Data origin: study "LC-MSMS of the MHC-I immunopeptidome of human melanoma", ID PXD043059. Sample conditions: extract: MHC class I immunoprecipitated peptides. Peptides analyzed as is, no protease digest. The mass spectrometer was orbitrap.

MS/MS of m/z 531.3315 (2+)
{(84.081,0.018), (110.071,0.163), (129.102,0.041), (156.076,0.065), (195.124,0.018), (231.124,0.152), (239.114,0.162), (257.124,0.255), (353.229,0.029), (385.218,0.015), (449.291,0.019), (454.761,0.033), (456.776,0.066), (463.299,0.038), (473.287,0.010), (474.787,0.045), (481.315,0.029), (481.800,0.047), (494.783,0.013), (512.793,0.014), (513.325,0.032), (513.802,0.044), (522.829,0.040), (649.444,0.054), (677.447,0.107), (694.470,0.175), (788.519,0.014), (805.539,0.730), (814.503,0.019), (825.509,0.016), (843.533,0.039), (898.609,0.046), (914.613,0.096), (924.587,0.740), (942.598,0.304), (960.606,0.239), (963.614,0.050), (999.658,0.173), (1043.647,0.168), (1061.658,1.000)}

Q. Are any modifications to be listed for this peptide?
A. None.

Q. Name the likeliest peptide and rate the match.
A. VPRKPVKHT
Estimated confidence: 0.99

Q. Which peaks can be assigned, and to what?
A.
84.08: immonium K-17
110.07: immonium H
239.11: y2-18
257.12: y2
353.23: b3
385.22: y3
473.29: y8-17^2+
481.80: y8^2+
677.45: b6
788.52: b7-17
805.54: b7
924.59: b8-18
942.60: b8
1061.66: prec

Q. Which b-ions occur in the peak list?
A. b3, b6, b7 and b8.

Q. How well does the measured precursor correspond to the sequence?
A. The calculated m/z equals 531.3326; accordingly, the error equals -2.0 ppm.

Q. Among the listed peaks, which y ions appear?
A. y2, y3 and y8.